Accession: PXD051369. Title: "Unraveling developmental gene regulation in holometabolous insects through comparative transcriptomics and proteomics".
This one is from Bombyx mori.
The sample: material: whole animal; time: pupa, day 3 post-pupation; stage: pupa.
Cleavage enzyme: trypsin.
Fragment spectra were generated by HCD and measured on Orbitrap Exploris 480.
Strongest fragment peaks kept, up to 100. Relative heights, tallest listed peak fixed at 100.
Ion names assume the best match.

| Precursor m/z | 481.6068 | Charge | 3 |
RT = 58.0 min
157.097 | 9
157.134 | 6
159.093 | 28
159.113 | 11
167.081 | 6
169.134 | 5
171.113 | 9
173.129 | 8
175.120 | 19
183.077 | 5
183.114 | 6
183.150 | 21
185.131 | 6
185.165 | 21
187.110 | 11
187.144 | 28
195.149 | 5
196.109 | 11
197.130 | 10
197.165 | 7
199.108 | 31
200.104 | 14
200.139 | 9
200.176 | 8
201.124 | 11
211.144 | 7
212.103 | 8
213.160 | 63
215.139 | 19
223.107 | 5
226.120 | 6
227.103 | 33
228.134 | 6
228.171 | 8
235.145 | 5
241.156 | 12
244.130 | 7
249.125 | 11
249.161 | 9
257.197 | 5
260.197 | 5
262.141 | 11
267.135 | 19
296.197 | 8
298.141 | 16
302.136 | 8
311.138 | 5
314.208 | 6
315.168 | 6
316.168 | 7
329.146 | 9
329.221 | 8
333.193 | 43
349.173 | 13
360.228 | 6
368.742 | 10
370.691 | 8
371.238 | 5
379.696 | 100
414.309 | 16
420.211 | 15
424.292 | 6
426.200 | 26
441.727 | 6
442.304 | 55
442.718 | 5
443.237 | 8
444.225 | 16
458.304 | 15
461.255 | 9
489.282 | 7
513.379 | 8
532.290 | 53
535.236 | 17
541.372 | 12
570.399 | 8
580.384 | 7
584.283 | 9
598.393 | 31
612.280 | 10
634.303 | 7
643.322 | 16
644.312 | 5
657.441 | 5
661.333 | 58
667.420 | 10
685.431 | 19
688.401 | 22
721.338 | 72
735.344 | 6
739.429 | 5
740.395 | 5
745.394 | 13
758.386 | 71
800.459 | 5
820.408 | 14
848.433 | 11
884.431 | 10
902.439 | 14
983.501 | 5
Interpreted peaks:
  333.193 y2 +WK
  461.255 y3 +Q
  532.290 y4 +A
  661.333 y5 +E
  758.386 y6 +P
  379.696 y6(2+)
  902.439 y8 +GS
  228.171 b2 +KV
  329.221 b3 +T
  442.304 b4 +I
  541.372 b5 +V
  598.393 b6 +G
  685.431 b7 +S
  316.168 y2-17
  444.225 y3-17
  643.322 y5-18
  644.312 y5-17
  370.691 y6-18(2+)
  884.431 y8-18
  442.718 y8-18(2+)
  983.501 y9-18
  211.144 b2-17
  424.292 b4-18
  580.384 b6-18
  667.420 b7-18
  200.176 a2
  414.309 a4
  513.379 a5
  570.399 a6
  157.097 int VG
  173.129 int VT-28
  183.114 int VT-18
  185.165 int IV-28
  187.144 int TI-28
  197.130 int TI-18
  199.108 int PE-28
  200.104 int AQ
  201.124 int VT
  213.160 int IV
  215.139 int TI
  226.120 int VGS-18
  227.103 int PE
  244.130 int VGS
  296.197 int VTI-18
  298.141 int PEA
  311.138 int EAQ-18
  314.208 int VTI
  329.146 int EAQ
  426.200 int PEAQ
  612.280 int PEAQW
  159.093 W immonium
Candidate peptides:
1. KVTIVGSPEAQWK - confident, 99%
Modifications: none
Chemical formula: C66H107N17O19
Theoretical neutral mass: 1441.7929 Da
Precursor mass error: +3.9 ppm
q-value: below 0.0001